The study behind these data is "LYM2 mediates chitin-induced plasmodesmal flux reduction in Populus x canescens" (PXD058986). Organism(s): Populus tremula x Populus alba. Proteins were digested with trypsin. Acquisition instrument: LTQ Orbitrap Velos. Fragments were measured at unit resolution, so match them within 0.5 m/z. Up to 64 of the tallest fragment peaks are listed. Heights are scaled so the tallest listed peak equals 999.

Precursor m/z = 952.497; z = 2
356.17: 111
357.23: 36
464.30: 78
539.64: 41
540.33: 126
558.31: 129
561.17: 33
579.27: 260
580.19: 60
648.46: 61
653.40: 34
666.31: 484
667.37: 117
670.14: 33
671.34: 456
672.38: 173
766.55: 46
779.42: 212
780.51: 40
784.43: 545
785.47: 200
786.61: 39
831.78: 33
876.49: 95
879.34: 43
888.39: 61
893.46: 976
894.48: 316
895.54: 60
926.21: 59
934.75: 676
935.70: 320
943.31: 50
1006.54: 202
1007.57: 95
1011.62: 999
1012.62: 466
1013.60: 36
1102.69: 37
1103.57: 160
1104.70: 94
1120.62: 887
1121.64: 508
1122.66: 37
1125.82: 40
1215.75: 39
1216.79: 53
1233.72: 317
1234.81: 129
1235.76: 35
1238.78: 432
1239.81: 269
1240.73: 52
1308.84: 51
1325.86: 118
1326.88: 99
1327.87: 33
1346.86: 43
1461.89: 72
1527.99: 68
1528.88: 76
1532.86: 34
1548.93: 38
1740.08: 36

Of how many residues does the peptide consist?
17 residues in total.

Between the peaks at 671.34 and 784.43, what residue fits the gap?
The match is leucine or isoleucine (L/I): gap 113.09, residue mass 113.08.

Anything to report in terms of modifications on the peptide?
Yes. Mods: acetylation on the N-terminus.

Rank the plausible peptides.
(+42.01)-SLLSDLINLNLSDSTEK
How sure: 99%

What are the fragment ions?
356.17 b3, 357.23 b3 isotope, 464.30 y4, 540.33 b5-18, 558.31 b5, 579.27 y5, 580.19 y5 isotope, 648.46 y6-18, 653.40 b6-18, 666.31 y6, 667.37 y6 isotope, 671.34 b6, 672.38 b6 isotope, 766.55 b7-18, 779.42 y7, 780.51 y7 isotope, 784.43 b7, 785.47 b7 isotope, 876.49 y8-17, 893.46 y8, 894.48 y8 isotope, 1006.54 y9, 1007.57 y9 isotope, 1011.62 b9, 1012.62 b9 isotope, 1102.69 y10-18, 1103.57 y10-17, 1104.70 y10-17 isotope, 1120.62 y10, 1121.64 y10 isotope, 1125.82 b10, 1215.75 y11-18, 1216.79 y11-17, 1233.72 y11, 1234.81 y11 isotope, 1238.78 b11, 1239.81 b11 isotope, 1308.84 b12-17, 1325.86 b12, 1326.88 b12 isotope, 1346.86 y12, 1461.89 y13, 1527.99 b14, 1528.88 b14 isotope, 1548.93 y14

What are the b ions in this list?
b3, b5, b6, b7, b9, b10, b11, b12 and b14.

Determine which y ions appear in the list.
y4, y5, y6, y7, y8, y9, y10, y11, y12, y13 and y14.

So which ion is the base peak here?
What appears at m/z 1011.62 is b9, namely the first 9 residues (SLLSDLINL), charge 1+.

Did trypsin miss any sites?
It has none.